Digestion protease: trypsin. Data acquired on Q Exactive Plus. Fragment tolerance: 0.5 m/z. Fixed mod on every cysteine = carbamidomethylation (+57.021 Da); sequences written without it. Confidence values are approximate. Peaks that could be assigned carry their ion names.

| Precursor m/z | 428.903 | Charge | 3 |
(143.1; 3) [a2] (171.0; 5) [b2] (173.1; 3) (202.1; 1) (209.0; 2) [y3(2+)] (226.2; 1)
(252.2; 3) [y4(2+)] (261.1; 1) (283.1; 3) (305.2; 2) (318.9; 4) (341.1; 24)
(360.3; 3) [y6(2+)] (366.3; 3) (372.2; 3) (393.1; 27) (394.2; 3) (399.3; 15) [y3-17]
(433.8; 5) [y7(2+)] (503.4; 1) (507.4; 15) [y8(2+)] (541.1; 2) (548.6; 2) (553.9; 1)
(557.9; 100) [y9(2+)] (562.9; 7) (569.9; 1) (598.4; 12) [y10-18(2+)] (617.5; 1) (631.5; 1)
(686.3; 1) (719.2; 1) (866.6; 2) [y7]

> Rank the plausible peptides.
{"AVTFFSESLKR": 0.99}

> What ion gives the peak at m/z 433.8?
m/z 433.8 is y7(2+): the last 7 residues (FSESLKR), charge 2+.

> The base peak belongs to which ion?
The peak at m/z 557.9 is the ion y9(2+), which here means the last 9 residues (TFFSESLKR), charge 2+.

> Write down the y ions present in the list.
y3, y4, y6, y7, y8 and y9.

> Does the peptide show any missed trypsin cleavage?
1; cleavage was missed after K10.